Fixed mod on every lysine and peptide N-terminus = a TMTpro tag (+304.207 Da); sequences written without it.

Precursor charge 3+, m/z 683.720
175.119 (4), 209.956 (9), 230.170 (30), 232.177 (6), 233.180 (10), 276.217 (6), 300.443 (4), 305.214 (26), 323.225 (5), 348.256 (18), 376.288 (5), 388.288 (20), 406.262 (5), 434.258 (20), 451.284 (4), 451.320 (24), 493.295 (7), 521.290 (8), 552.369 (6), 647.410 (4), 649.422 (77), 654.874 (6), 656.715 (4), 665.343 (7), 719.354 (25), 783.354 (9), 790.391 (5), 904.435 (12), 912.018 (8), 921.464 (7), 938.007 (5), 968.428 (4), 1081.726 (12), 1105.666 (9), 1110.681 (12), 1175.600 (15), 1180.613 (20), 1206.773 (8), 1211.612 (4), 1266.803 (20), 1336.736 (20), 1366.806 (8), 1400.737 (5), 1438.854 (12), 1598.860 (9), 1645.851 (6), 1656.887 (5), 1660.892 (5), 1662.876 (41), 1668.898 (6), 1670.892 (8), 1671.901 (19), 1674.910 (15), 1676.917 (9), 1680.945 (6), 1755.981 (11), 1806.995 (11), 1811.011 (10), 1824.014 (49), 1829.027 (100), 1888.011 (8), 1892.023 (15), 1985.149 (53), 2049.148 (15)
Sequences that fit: {"ESM(+15.99)DANKPTK": 0.99}
Mods: oxidation on M3
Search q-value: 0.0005
Neutral mass: 2048.138 Da
Annotated peaks:
ion	m/z
y_1	451.32
y_2	552.37
y_3	649.42
y_4	1081.73
y_6	1266.80
b_1	434.26
b_2	521.29
b_4	783.35
b_6	968.43
b_7	1400.74
b_4-64	719.35
b_5-64	790.39
b_6-64	904.44
b_7-64	1336.74
a_1	406.26
a_2	493.30
prec	2049.15
whole tag	305.21

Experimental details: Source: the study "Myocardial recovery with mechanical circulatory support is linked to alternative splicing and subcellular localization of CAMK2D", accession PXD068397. Derived from Homo sapiens. The digestion used trypsin. MS used: Q Exactive HF-X. The software merged each recognised isotope cluster into one peak at charge 1.